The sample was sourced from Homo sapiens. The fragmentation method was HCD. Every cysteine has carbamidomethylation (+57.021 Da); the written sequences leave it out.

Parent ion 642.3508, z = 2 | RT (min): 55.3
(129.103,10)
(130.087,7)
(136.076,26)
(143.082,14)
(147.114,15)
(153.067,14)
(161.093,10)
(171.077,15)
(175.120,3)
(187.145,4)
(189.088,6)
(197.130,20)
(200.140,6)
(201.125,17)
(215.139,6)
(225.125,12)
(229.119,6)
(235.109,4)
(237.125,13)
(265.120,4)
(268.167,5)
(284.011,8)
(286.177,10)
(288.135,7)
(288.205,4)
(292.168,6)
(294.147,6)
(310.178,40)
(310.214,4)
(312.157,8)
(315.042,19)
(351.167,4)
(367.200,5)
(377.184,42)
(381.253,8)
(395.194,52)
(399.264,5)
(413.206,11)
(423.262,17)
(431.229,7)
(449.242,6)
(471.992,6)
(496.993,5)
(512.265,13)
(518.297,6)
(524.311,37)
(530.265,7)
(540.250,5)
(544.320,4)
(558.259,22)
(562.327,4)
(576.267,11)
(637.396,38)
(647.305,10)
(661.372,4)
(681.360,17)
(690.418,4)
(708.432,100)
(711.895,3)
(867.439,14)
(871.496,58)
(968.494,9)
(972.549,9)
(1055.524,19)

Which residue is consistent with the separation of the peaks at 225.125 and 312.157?
Subtraction gives 87.032, which matches the residue mass of serine (S) (87.032).

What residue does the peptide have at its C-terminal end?
K = lysine.

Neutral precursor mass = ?
1282.687 Da, obtained as 2 × (m/z − 1.00728).

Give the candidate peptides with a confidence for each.
  [Gln->pyro-Glu]-QLSTYALTLYK - 99%

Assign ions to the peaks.
129.10: y1-H2O
130.09: y1-NH3
136.08: immonium Y
147.11: y1
161.09: internal ST-CO
171.08: internal ST-H2O
187.15: internal LT-CO
189.09: internal ST
197.13: a2
201.13: internal LS
215.14: internal LT
225.13: b2
235.11: internal YA
237.13: internal TY-CO
265.12: internal TY
268.17: internal ALT-H2O
286.18: internal ALT
292.17: y2-H2O
294.15: b3-H2O
310.18: y2
312.16: b3
395.19: b4-H2O
399.26: internal ALTL
413.21: b4
423.26: y3
449.24: internal TYAL
524.31: y4
558.26: b5-H2O
576.27: b5
637.40: y5
647.31: b6
690.42: y6-H2O
708.43: y6
871.50: y7
972.55: y8